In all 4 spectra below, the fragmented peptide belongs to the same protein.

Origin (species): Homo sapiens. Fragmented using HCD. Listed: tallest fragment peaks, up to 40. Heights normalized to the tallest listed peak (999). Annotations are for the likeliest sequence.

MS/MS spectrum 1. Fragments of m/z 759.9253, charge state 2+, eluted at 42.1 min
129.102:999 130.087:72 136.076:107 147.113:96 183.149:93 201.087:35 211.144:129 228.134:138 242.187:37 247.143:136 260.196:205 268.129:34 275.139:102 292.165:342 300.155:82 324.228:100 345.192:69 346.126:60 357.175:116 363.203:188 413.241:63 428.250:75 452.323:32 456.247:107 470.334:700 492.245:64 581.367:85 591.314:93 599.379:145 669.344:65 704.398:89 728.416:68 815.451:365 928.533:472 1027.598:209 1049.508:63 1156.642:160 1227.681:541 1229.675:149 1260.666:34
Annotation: 147.11 [y1], 260.20 [y2], 470.33 [y4], 599.38 [y5], 728.42 [y6], 815.45 [y7], 928.53 [y8], 1027.60 [y9], 1156.64 [y10], 1227.68 [y11], 292.17 [b2], 363.20 [b3], 492.25 [b4], 591.31 [b5], 704.40 [b6], 1049.51 [b9], 129.10 [y1-H2O], 130.09 [y1-NH3], 242.19 [y2-H2O], 452.32 [y4-H2O], 581.37 [y5-H2O], 275.14 [b2-NH3], 345.19 [b3-H2O], 183.15 [internal-PI-CO], 201.09 [internal-AE], 211.14 [internal-PI], 300.16 [internal-AEV], 324.23 [internal-PIL], 346.13 [internal-SEE], 413.24 [internal-AEVL], 428.25 [internal-KAEV], 136.08 [imm. Y]
Proposed peptides:
- YKAEVLSEEPILK: 99%

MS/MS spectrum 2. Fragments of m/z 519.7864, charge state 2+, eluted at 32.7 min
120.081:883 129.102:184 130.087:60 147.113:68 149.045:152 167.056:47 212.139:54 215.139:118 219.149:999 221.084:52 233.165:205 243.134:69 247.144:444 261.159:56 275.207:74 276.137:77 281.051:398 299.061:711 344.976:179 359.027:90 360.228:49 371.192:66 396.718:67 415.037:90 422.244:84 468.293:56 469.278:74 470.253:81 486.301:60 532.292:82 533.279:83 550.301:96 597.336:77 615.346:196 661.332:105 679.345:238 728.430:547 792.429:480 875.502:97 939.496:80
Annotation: 147.11 [y1], 275.21 [y2], 422.24 [y3], 550.30 [y4], 679.35 [y5], 792.43 [y6], 396.72 [y6++], 939.50 [y7], 470.25 [y7++], 247.14 [b2], 360.23 [b3], 129.10 [y1-H2O], 130.09 [y1-NH3], 486.30 [y4-CH4SO], 532.29 [y4-H2O], 533.28 [y4-NH3], 615.35 [y5-CH4SO], 661.33 [y5-H2O], 728.43 [y6-CH4SO], 875.50 [y7-CH4SO], 219.15 [a2], 215.14 [internal-LE-CO], 233.17 [internal-FL-CO], 243.13 [internal-LE], 261.16 [internal-FL], 276.14 [internal-M(ox)K], 371.19 [internal-LEQ], 120.08 [imm. F]
Proposed peptides:
- VFLEQM(ox)KK: 99%

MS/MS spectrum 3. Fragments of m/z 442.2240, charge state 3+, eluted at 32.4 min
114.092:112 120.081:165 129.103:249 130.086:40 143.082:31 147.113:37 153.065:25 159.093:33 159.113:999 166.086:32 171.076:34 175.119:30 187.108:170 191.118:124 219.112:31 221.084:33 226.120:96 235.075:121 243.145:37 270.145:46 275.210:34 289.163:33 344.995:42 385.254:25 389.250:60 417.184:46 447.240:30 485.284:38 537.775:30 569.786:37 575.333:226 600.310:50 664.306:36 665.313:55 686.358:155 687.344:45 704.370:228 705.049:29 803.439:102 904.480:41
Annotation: 147.11 [y1], 275.21 [y2], 389.25 [y3], 575.33 [y4], 704.37 [y5], 803.44 [y6], 904.48 [y7], 569.79 [y9++], 187.11 [b2], 129.10 [y1-H2O], 130.09 [y1-NH3], 686.36 [y5-H2O], 687.34 [y5-NH3], 270.15 [b3-CH4SO], 159.11 [a2], 235.08 [internal-M(ox)S], 243.15 [internal-NK], 159.09 [imm. W]
Proposed peptides:
- SVM(ox)STVEWNKK: 99%

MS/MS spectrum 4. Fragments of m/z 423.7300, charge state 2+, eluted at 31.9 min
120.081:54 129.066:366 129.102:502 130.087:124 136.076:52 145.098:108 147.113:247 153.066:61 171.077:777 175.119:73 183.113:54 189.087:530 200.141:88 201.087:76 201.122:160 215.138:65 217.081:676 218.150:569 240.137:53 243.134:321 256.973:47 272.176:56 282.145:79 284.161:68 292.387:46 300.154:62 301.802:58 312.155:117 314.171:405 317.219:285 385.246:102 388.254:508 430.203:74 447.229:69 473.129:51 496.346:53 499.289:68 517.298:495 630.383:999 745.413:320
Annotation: 147.11 [y1], 218.15 [y2], 317.22 [y3], 388.25 [y4], 517.30 [y5], 630.38 [y6], 745.41 [y7], 217.08 [b2], 129.10 [y1-H2O], 130.09 [y1-NH3], 200.14 [y2-H2O], 201.12 [y2-NH3], 499.29 [y5-H2O], 312.16 [b3-H2O], 189.09 [a2], 201.09 [internal-EA], 215.14 [internal-LE-CO], 243.13 [internal-LE], 282.15 [internal-EAV-H2O], 300.15 [internal-EAV], 314.17 [internal-LEA]
Proposed peptides:
- TDLEAVAK: 90%

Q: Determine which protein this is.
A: eIF5-mimic protein 2 (BZW1, Q7L1Q6).

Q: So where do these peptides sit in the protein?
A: TDLEAVAK (45-52), SVMSTVEWNKK (299-309), YKAEVLSEEPILK (367-379), VFLEQMKK (392-399).

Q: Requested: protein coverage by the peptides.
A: Of 419 residues, they cover 40 (10%).